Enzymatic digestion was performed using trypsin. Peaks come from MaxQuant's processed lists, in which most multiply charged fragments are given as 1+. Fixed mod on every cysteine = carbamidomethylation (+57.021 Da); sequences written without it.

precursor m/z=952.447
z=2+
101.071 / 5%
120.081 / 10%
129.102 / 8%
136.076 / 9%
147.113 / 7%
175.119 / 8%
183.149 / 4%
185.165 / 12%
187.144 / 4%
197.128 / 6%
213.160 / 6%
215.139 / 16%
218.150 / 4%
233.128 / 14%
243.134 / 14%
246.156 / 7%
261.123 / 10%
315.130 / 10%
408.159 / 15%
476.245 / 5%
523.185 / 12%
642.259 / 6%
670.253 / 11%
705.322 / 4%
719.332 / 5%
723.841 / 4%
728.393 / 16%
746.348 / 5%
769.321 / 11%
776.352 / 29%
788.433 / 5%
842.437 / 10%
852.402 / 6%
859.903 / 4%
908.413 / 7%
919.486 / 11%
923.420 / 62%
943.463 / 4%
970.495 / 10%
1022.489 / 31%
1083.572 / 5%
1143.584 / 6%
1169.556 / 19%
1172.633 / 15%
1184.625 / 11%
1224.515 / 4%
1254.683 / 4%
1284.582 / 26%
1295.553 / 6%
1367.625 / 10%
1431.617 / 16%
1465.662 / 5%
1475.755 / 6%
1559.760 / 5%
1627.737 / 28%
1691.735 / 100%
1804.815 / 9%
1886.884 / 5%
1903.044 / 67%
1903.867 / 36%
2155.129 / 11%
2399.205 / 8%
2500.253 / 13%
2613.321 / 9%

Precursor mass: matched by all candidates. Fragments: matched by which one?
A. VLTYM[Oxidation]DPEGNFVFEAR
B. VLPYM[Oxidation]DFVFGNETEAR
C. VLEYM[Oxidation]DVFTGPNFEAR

Candidate B: VLPYM[Oxidation]DFVFGNETEAR.

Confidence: 99%
Identified fragments:
m/z 120.081: imm(F)
m/z 136.076: imm(Y)
m/z 175.119: y_1
m/z 185.165: a_2
m/z 213.160: b_2
m/z 233.128: internal-PY-CO
m/z 246.156: y_2
m/z 261.123: internal-PY
m/z 408.159: internal-PYM[Oxidation]
m/z 476.245: y_4
m/z 523.185: internal-PYM[Oxidation]D
m/z 670.253: internal-PYM[Oxidation]DF
m/z 719.332: y_6
m/z 769.321: internal-PYM[Oxidation]DFV
m/z 776.352: y_7
m/z 923.420: y_8
m/z 1022.489: y_9
m/z 1169.556: y_10
m/z 1284.582: y_11
m/z 1367.625: y_12-CH4SO
m/z 1431.617: y_12
m/z 1627.737: y_14-CH4SO
m/z 1691.735: y_14
m/z 1804.815: y_15